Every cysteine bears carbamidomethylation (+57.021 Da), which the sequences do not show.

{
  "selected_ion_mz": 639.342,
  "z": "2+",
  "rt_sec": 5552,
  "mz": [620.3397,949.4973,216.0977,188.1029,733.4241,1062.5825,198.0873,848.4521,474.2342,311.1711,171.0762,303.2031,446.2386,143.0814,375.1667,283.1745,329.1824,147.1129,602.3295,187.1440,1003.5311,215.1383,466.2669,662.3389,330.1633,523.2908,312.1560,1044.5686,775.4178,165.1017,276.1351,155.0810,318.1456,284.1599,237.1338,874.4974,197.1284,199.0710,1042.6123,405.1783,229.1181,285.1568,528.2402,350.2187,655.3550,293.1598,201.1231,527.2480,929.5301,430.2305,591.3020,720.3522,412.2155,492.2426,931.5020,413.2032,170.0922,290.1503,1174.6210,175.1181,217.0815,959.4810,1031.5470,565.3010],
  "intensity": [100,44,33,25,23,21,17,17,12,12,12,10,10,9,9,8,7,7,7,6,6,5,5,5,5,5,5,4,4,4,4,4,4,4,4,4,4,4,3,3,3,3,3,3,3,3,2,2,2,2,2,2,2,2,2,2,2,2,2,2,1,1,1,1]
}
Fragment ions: 147.11 (y1+) | 303.20 (y3+) | 466.27 (y4+) | 523.29 (y5+) | 620.34 (y6+) | 733.42 (y7+) | 848.45 (y8+) | 949.50 (y9+) | 1062.58 (y10+) | 216.10 (b2+) | 329.18 (b3+) | 430.23 (b4+) | 1044.57 (y10-H2O+) | 198.09 (b2-H2O+) | 199.07 (b2-NH3+) | 311.17 (b3-H2O+) | 312.16 (b3-NH3+) | 412.22 (b4-H2O+) | 413.20 (b4-NH3+) | 527.25 (b5-H2O+) | 188.10 (a2+) | 155.08 (internal PG) | 187.14 (internal TL-CO) | 197.13 (internal TL-H2O) | 201.12 (internal DI-CO) | 215.14 (internal TL) | 217.08 (internal TD) | 229.12 (internal DI) | 318.15 (internal PGY) | 330.16 (internal LTD) | 375.17 (internal PGYG) | 474.23 (internal PGYGV)
Best candidate: NTLTDIPGYGVK, 99%
PTMs: none | Explained intensity: 77% | Cleavages seen: 9 of 11 | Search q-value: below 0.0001 | Protein: ABC-type transporter involved in lipoprotein release (lolE, Q6MIL7) | Species: Bdellovibrio bacteriovorus | Precursor neutral mass: 1276.669 Da | Order not shown by the fragments: N1-T2, G10-V11

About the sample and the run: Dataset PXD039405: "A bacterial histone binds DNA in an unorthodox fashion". Sample details: organism: Bdellovibrio bacteriovorus; material: cells; extract: whole cell extract; method: Q Exactive, HCD, 120 min gradient. The proteins had been digested by trypsin. MS2 fragmentation method: HCD.